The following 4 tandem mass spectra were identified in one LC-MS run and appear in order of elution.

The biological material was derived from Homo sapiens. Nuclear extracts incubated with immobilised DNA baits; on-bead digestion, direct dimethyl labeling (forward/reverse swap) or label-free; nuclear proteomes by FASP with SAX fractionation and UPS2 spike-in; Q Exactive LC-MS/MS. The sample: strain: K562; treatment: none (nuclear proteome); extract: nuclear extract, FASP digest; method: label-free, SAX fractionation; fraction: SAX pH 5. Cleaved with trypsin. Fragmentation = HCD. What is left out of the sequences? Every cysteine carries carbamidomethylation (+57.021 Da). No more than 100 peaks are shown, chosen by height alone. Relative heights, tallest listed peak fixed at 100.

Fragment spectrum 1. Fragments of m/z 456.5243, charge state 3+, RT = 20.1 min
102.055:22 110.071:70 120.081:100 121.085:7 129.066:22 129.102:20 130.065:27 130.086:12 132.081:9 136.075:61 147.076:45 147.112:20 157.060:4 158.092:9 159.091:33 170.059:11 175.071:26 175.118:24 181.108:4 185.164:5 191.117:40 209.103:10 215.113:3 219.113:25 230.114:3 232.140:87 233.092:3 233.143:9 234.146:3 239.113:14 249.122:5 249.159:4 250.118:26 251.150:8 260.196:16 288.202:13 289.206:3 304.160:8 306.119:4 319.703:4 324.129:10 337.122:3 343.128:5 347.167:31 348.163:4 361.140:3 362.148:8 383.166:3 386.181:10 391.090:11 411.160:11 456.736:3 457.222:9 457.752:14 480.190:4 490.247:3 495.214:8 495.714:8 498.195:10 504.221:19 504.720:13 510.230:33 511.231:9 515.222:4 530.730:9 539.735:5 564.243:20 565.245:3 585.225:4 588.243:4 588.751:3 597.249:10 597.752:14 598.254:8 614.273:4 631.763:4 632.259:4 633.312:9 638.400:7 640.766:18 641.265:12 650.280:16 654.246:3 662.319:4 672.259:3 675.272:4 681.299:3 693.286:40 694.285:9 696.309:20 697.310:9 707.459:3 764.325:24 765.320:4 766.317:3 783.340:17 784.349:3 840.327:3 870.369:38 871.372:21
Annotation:
- y1 +R, 175.118
- y2 +G, 232.140
- y3 +N(deam), 347.167
- y4 +Y, 510.230
- y5 +W, 696.309
- y6 +S, 783.340
- y7 +S, 870.369
- y8(2+) +H, 504.221
- y9(2+) +A, 539.735
- y10(2+) +D, 597.249
- y11(2+) +S, 640.766
- b2 +SS, 175.071
- b4 +DA, 361.140
- b5 +H, 498.195
- b6 +S, 585.225
- b7 +S, 672.259
- y1-NH3, 158.092
- y2-NH3, 215.113
- y6-H2O(2+), 383.166
- y8-H2O(2+), 495.214
- y9-H2O(2+), 530.730
- y10-H2O(2+), 588.243
- y11-H2O(2+), 631.763
- b2-H2O, 157.060
- b4-H2O, 343.128
- b7-H2O, 654.246
- b8-H2O, 840.327
- a2, 147.076
- internal-AH-CO, 181.108
- internal-AH, 209.103
- internal-DAH, 324.129
- internal-SDAH, 411.160
- imm. H, 110.071
- imm. Y, 136.075
- imm. W, 159.091
- y2 isotope, 233.143
- y2 2nd isotope, 234.146
- y8-H2O(2+) isotope, 495.714
- y8(2+) isotope, 504.720
- y4 isotope, 511.231
- y10(2+) isotope, 597.752
- y10(2+) 2nd isotope, 598.254
- y11-H2O(2+) isotope, 632.259
- y11(2+) isotope, 641.265
- y5 isotope, 697.310
- y6 isotope, 784.349
- y7 isotope, 871.372
Top candidate: SSDAHSSWYN(deam)GR, 0.99
Mods: deamidation on N10
Protein match: RNA-binding motif protein, X-linked 2 (RBMX2, Q9Y388)

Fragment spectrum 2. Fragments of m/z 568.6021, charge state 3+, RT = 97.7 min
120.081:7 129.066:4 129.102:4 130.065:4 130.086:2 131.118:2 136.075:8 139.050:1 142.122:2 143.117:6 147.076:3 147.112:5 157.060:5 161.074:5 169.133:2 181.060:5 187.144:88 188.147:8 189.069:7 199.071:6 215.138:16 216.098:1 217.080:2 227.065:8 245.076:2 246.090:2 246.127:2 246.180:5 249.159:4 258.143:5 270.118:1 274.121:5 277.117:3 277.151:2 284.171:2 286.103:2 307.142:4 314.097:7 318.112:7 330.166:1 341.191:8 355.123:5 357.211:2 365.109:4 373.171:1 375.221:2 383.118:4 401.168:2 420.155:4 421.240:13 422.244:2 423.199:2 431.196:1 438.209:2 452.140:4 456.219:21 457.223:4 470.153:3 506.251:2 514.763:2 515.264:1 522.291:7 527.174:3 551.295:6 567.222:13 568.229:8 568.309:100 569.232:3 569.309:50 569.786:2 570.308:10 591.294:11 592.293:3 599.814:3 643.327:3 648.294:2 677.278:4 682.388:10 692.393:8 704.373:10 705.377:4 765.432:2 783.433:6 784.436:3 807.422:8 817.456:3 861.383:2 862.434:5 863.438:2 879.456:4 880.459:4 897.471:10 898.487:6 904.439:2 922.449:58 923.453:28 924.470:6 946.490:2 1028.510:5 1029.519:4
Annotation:
- y1 +K, 147.112
- y2 +H, 284.171
- y3 +G, 341.191
- y4 +N(deam), 456.219
- y6 +LL, 682.388
- y7 +T, 783.433
- y8 +N, 897.471
- y9 +M, 1028.510
- y9(2+), 514.763
- y11(2+) +GL, 599.814
- y12(2+) +S, 643.327
- b2 +ED, 245.076
- y1-H2O, 129.102
- y1-NH3, 130.086
- y4-H2O, 438.209
- y7-H2O, 765.432
- y8-H2O, 879.456
- y8-NH3, 880.459
- y9-NH3(2+), 506.251
- y11-NH3(2+), 591.294
- b2-H2O, 227.065
- b3-H2O, 314.097
- a2, 217.080
- internal-SGL, 258.143
- internal-LN(deam)GH, 423.199
- y4 isotope, 457.223
- y9(2+) isotope, 515.264
- y7 isotope, 784.436
- y9 isotope, 1029.519
Top candidate: EDSSSGLMNTLLN(deam)GHK, 0.99
Mods: deamidation on N13
Protein match: SWI/SNF-related matrix-associated actin-dependent regulator of chromatin subfamily E member 1-related (HMG20B, Q9P0W2)

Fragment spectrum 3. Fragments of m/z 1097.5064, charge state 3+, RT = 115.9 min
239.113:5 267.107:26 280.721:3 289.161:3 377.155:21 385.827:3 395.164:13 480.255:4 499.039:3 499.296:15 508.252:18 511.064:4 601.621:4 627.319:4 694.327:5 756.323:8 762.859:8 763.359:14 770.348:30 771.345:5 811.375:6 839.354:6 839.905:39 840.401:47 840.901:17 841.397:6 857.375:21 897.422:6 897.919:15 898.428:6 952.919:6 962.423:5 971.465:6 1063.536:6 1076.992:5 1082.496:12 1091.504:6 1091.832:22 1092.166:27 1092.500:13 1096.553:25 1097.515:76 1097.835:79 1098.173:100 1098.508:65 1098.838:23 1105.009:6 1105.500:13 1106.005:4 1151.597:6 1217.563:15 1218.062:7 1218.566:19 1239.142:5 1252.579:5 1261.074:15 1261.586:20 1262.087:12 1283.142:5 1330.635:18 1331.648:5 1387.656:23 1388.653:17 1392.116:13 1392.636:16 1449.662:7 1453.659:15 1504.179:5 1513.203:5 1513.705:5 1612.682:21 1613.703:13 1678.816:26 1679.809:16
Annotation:
- y2 +NR, 289.161
- y4 +PL, 499.296
- y12, 1330.635
- y13 +G, 1387.656
- y13(2+), 694.327
- y14(2+) +H, 762.859
- y15(2+) +P, 811.375
- y16 +G, 1678.816
- y16(2+), 839.905
- y17(2+) +N(deam), 897.422
- y21(2+), 1105.009
- y23(2+) +PQ, 1217.563
- y24(2+) +S, 1261.074
- y26(2+) +FD, 1392.116
- b2 +HE, 267.107
- b3 +Q, 395.164
- b4 +I, 508.252
- b6 +FD, 770.348
- b7 +S, 857.375
- b9 +PQ, 1082.496
- b14, 1612.682
- y18-NH3(2+), 962.423
- y24-NH3(2+), 1252.579
- y28-NH3(2+), 1504.179
- b3-H2O, 377.155
- b7-H2O, 839.354
- b11-H2O, 1218.566
- a2, 239.113
- a4, 480.255
- precursor-H2O(3+), 1091.504
- precursor-NH3(3+), 1091.832
- b6 isotope, 771.345
- y16(2+) isotope, 840.401
- y16(2+) 2nd isotope, 840.901
- y16(2+) 3rd isotope, 841.397
- precursor-NH3(3+) isotope, 1092.166
- precursor-NH3(3+) 2nd isotope, 1092.500
- y23(2+) isotope, 1218.062
- y24(2+) isotope, 1261.586
- y24(2+) 2nd isotope, 1262.087
- y12 isotope, 1331.648
- y13 isotope, 1388.653
- y16 isotope, 1679.809
Top candidate: HEQIFDSPQGPNFN(deam)GPHGPGNQSFSNPLNR, 0.90
Mods: deamidation on N14
Protein match: Pre-mRNA cleavage complex 2 protein Pcf11 (PCF11, O94913)

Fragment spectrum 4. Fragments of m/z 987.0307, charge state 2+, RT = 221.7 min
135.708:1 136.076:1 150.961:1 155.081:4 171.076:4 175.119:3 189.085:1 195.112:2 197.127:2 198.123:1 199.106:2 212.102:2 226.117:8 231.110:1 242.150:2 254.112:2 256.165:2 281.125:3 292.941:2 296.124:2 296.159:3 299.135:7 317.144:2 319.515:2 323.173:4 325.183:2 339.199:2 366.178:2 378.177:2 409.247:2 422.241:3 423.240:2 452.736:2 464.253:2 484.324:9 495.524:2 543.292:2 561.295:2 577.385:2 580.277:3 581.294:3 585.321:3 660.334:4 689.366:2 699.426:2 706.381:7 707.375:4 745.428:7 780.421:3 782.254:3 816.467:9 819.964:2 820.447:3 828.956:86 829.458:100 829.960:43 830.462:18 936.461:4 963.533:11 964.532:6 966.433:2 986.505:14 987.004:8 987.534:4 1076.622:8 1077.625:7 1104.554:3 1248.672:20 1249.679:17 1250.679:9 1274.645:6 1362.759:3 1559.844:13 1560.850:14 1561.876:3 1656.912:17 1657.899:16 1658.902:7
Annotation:
- y1 +R, 175.119
- y4 +PVL, 484.324
- y7 +GGF, 745.428
- y8 +A, 816.467
- y9 +F, 963.533
- y10 +L, 1076.622
- y12 +GD, 1248.672
- y15 +PTL, 1559.844
- y15(2+), 780.421
- y16 +P, 1656.912
- y16(2+), 828.956
- b4, 317.144
- y16-H2O(2+), 819.964
- y16-NH3(2+), 820.447
- b4-H2O, 299.135
- b8-H2O, 707.375
- internal-ST-H2O, 171.076
- internal-ST, 189.085
- internal-PP, 195.112
- internal-PV, 197.127
- internal-TP, 199.106
- internal-TPP, 296.159
- internal-PPTLGD, 581.294
- y16(2+) isotope, 829.458
- y16(2+) 2nd isotope, 829.960
- y16(2+) 3rd isotope, 830.462
- y9 isotope, 964.532
- y10 isotope, 1077.625
- y12 isotope, 1249.679
- y12 2nd isotope, 1250.679
- y15 isotope, 1560.850
Top candidate: GASTPPTLGDLFAGGFPVLR, 0.90
Mods: none
Protein match: WAS/WASL-interacting protein family member 3 (WIPF3, A6NGB9)